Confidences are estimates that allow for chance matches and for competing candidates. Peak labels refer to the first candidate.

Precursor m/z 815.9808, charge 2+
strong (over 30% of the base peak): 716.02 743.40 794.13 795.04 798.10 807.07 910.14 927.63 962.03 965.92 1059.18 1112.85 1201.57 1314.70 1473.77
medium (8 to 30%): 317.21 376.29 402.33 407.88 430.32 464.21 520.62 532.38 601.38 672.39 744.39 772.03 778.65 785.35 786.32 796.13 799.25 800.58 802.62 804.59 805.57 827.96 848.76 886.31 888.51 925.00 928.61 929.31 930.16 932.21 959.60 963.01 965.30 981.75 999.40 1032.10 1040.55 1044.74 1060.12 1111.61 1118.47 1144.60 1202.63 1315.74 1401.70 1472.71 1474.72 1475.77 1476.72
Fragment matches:
y8: 888.51
y9: 959.60
y12: 1144.60
y13: 1201.57
y14: 1314.70
b1: 317.21
b2: 430.32
b6: 672.39
b7: 743.40
b9: 927.63
b10: 1040.55
b11: 1111.61
a2: 402.33
b5 or y13++: 601.38
prec-H2O++: 807.07
b7 isotope: 744.39
b9 isotope: 928.61
y13 isotope: 1202.63
y14 isotope: 1315.74
Matches:
#1 (+229.16)-SLGGGAAALLATMLR [99%]
Molecular formula: C68[13C]4H128N19[15N]O20S
Explained intensity: 34%
From protein: Diacylglycerol lipase-beta (DAGLB, Q8NCG7)
Location: 443-457
Measured neutral mass: 1629.947 Da
Termini: one end was not made by the enzyme
Order not shown by the fragments: G4-A6, A8-L9, T12-R15

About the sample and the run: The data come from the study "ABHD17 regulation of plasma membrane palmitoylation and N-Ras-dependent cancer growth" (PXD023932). Sample organism: Homo sapiens. Sample conditions: strain: OCI-AML3; material: cells. The proteins underwent trypsin digestion. Fragmentation by CID. Fragment m/z values are accurate only to about 0.5.